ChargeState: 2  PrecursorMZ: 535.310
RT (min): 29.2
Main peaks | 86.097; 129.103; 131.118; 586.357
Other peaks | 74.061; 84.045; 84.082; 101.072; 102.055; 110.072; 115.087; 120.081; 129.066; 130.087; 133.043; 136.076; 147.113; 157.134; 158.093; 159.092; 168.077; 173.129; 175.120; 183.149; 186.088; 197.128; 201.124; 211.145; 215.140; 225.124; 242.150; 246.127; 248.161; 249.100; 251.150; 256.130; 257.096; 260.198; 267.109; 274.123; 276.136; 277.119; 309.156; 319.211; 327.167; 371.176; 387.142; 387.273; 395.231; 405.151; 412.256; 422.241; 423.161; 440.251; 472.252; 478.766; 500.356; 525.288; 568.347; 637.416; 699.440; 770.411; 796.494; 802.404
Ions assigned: 86.097 -> immonium L/I, 586.357 -> y6, 129.103 -> y1-H2O, 796.494 -> y8, 274.123 -> b2, 84.082 -> immonium K-NH3, 147.113 -> y1, 246.127 -> a2, 327.167 -> internal PGTA, 130.087 -> y1-NH3, 133.043 -> immonium C(cam), 440.251 -> internal PGTAL, 74.061 -> immonium T, 256.130 -> internal PGT, 371.176 -> b3, 699.440 -> y7, 568.347 -> y6-H2O, 478.766 -> y9 2+, 260.198 -> y2
Top candidate: IC(cam)PLPGTALK
Confidence in the match: almost certain, 99%
Lower-ranked matches: none
Chemical formula: C48H84N12O13S; Theoretical neutral mass: 1068.6002 Da; Matched intensity: 52%; Backbone bonds with an ion: 6 of 9; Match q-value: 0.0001

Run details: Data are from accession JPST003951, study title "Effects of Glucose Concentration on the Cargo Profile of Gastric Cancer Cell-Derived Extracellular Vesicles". The sample originates from Mus musculus. Sample conditions: strain: GAN-KP gastric cancer cells; material: extracellular vesicles from conditioned medium. The enzyme used for digestion was trypsin. The instrument in this experiment was Q Exactive.